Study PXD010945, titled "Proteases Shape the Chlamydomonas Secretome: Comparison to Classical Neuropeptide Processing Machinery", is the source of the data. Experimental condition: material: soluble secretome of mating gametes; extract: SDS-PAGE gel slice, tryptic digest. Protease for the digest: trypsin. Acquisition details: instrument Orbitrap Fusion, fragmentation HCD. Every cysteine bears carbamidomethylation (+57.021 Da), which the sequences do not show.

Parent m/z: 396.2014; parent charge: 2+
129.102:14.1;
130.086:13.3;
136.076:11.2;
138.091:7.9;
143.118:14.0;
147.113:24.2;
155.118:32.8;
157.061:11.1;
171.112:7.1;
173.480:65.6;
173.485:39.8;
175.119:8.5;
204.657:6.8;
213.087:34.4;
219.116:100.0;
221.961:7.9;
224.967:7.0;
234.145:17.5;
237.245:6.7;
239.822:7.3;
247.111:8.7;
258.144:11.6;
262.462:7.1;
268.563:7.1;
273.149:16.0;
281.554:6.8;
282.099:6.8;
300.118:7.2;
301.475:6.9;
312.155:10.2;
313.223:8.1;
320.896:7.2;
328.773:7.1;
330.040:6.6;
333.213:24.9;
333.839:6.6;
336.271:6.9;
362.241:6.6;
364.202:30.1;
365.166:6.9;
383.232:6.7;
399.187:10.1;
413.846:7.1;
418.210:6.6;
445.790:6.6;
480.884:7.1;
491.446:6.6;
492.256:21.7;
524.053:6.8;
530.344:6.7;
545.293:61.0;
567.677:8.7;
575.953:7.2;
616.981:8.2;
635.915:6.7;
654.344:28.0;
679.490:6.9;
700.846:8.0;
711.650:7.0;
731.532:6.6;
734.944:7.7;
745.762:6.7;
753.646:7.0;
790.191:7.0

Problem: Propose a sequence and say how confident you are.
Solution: M[+15.9949]VPDVSK
Estimated probability: 95%

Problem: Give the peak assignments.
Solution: 219.12 a_2, 545.29 y_5, 364.20 p-64(2+), 333.21 y_3, 147.11 y_1, 234.15 y_2, 273.15 y_5(2+), 129.10 y_1-18, 130.09 y_1-17, 312.16 internal VPD, 399.19 internal PDVS, 247.11 b_2

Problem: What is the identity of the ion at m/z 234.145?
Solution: The ion y_2 accounts for m/z 234.145: the last 2 residues (SK), charge 1+.

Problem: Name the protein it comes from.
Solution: spermidine synthase (CHLRE_12g558450v5, A8JGX0), residues 127 to 133.

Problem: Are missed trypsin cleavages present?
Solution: Zero missed sites.

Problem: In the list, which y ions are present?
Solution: y1, y2, y3 and y5.